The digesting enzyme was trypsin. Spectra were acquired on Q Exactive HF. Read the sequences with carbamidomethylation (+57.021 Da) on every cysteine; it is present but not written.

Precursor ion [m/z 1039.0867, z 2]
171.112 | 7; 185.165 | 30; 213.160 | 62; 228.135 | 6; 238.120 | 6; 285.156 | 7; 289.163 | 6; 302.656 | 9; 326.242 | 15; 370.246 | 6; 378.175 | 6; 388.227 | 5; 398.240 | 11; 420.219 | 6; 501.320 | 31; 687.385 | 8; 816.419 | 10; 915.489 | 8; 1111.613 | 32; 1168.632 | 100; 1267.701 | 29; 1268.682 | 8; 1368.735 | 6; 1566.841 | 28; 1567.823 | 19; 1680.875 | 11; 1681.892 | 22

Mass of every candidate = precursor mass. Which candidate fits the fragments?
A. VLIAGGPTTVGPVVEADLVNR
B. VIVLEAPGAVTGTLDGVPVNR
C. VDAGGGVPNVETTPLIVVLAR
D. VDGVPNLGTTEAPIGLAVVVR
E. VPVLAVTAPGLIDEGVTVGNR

The answer is A. Matched b and y ions per candidate: 14 for A, 3 for B, 0 for C, 0 for D and 1 for E.

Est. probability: 99%
Labelled peaks: y11 1168.632 | b2 213.160 | y10 1111.613 | y4 501.320 | a2 185.165 | y12 1267.701 | y15 1566.841 | b3 326.242 | y17 1680.875 | y7 816.419 | y8 915.489 | y6 687.385 | y13 1368.735 | y2 289.163 | y3 388.227